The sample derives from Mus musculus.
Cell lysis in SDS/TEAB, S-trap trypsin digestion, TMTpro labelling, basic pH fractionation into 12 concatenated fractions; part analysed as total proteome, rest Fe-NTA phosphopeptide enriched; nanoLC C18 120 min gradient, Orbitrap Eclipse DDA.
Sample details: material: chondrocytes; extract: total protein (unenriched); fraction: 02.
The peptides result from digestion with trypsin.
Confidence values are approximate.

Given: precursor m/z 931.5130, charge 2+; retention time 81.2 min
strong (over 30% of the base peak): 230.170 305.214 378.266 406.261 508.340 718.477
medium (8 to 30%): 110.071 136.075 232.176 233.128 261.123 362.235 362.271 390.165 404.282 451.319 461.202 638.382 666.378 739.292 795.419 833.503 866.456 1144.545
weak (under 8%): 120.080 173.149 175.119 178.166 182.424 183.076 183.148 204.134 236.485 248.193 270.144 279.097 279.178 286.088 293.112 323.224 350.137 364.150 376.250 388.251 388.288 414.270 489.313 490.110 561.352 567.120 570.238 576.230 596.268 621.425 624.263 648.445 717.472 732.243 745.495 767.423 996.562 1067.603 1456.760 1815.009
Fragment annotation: immonium Y (136.075), int(PY-CO) (233.128), int(PY) (261.123), int(YD) (279.097), int(YE) (293.112), cleaved tag (305.214), int(YEA) (364.150), a1 (378.266), int(PYE) (390.165), b1 (406.261), y1 (451.319), int(PYEA) (461.202), y2 (508.340), y3 (621.425), int(PYEAY) (624.263), a3 (638.382), b3 (666.378), y4 (718.477), int(PYEAYD) (739.292), a4 (767.423), b4 (795.419), y5 (833.503), b5 (866.456), y6 (996.562), y7 (1067.603), b7 (1144.545), y10 (1456.760)
Possible peptides:
#1 [+304.2071]-TPYEAYDPIGK[+304.2071] (very strong)
Mods: a TMTpro tag on the N-terminus and a TMTpro tag on K11; Formula: C74[13C]14H134N14[15N]4O25; Calculated mass: 1861.0119 Da; Intensity explained: 70%; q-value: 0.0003; Protein: Kin of IRRE-like protein 1 (Kirrel1, Q80W68); Species: Mus musculus; Precursor neutral mass: 1861.011 Da